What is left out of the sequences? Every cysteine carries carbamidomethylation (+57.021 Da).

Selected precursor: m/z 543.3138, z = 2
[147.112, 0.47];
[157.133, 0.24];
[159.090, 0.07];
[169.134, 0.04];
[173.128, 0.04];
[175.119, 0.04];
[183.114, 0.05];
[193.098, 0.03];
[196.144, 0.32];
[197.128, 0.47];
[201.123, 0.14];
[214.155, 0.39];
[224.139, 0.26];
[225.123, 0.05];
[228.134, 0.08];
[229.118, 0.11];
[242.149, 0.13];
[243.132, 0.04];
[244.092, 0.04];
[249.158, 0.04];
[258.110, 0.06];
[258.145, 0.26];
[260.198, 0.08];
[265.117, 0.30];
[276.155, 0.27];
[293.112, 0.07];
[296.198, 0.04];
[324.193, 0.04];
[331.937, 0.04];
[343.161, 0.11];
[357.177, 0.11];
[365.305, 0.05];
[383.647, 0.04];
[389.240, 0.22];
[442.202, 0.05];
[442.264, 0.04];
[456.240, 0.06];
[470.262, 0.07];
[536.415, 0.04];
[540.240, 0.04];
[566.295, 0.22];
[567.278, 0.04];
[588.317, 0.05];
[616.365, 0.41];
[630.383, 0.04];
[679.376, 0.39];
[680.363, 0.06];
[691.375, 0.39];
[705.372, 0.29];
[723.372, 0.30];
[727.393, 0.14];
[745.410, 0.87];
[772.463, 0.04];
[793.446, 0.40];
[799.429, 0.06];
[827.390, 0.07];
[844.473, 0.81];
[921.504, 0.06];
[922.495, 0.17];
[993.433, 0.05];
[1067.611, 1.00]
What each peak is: 147.112 y1; 201.123 VE-CO internal; 214.155 a2; 224.139 b2-H2O; 225.123 b2-NH3; 228.134 NL internal; 229.118 VE internal; 242.149 b2; 243.132 IE internal; 244.092 EN internal; 258.145 y2-H2O; 276.155 y2; 324.193 b3-NH3; 343.161 VEN internal; 357.177 ENL internal; 389.240 y3; 442.264 a4; 470.262 b4; 566.295 b5-H2O; 567.278 b5-NH3; 616.365 y5; 679.376 b6-H2O; 680.363 b6-NH3; 727.393 y6-H2O; 745.410 y6; 793.446 b7-NH3; 844.473 y7; 921.504 b8-H2O; 922.495 b8-NH3
ID: QLVENLIEK (confidence 99%)
Mods: none
Formula: C48H84N12O16
Theoretical neutral mass: 1084.6128 Da
Error: +0.2 ppm
From protein: Vitellogenin-2 (vit-2, P05690)
Protein positions: 789-797
Taxon: Caenorhabditis elegans
Measured neutral mass: 1084.613 Da
Residues the ladder does not order: Q1-L2, N5-L6

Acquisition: The sample under study is from Caenorhabditis elegans. Whole-worm lysate pulldown with biotinylated modified RNA baits; TCEP reduction, iodoacetamide alkylation, Lys-C/trypsin digestion, C18 desalting; nano RP-LC (50 cm EASY-Spray C18, 4 h gradient) on Q Exactive, DDA top-15 HCD; MaxQuant, iBAQ. Recorded for this sample: material: whole worm lysate, RNA bait pulldown; time: gravid adult; medium: NGM plates with E. coli HB101. Peptides were produced with trypsin as the protease. The instrument in this experiment was Q Exactive. Charge deconvolution was applied to those fragments whose charge was readable.